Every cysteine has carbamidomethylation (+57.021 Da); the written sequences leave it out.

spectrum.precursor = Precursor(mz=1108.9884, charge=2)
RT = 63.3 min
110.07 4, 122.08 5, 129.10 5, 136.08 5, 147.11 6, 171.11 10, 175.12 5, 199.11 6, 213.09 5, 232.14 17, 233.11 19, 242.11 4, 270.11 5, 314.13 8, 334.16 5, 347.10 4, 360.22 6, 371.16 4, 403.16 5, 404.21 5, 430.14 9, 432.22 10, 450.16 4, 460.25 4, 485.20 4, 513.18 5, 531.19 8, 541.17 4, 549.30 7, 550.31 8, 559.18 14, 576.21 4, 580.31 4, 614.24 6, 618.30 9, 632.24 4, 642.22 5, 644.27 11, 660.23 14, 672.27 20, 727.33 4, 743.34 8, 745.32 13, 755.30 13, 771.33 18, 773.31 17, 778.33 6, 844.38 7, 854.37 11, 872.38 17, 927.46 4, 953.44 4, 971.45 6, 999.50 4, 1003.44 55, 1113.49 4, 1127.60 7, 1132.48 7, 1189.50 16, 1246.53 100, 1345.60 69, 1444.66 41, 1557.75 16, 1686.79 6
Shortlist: {"TPN[Deamidated]GCELVVGGEPQCWAEGR": "almost certain, 99%"}
Mods: deamidation on N3; Monoisotopic mass: 2215.9627 Da; Share of listed intensity explained: 77%; Bond coverage: 16 of 19; Protein match: Aspartate beta-hydroxylase domain-containing protein 2 (ASPHD2, Q6ICH7); Protein positions: 299-318; Protein's organism: Homo sapiens; Precursor neutral mass: 2215.962 Da; Order not shown by the fragments: T1-P2, P13-Q14, A17-E18
Peak labels:
171.11 → a2
175.12 → y1
199.11 → b2
213.09 → internal-PN[Deamidated]
232.14 → y2
270.11 → internal-PN[Deamidated]G
314.13 → b3
347.10 → internal-GCE
371.16 → b4
403.16 → internal-CEL
430.14 → internal-PN[Deamidated]GC
432.22 → y4
513.18 → b5-H2O
531.19 → b5
559.18 → internal-PN[Deamidated]GCE
618.30 → y5
632.24 → a6
642.22 → b6-H2O
660.23 → b6
672.27 → internal-PN[Deamidated]GCEL
745.32 → a7
755.30 → b7-H2O
773.31 → b7
778.33 → y6
844.38 → a8
854.37 → b8-H2O
872.38 → b8
953.44 → b9-H2O
971.45 → b9
1003.44 → y8
1132.48 → y9
1189.50 → y10
1246.53 → y11
1345.60 → y12
1444.66 → y13
1557.75 → y14
1686.79 → y15

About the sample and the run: Source organism: Homo sapiens. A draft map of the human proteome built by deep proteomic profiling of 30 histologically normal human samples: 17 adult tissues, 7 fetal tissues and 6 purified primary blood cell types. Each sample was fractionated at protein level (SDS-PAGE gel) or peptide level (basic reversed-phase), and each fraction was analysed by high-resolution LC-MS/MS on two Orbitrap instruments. Recorded for this sample: clinical group: histologically normal; time: adult; material: frontal cortex; extract: basic reversed-phase peptide fractionation; method: basic reversed-phase fractionation, LTQ Orbitrap Elite; fraction: 24. The protease here was trypsin. Spectra were acquired by HCD fragmentation.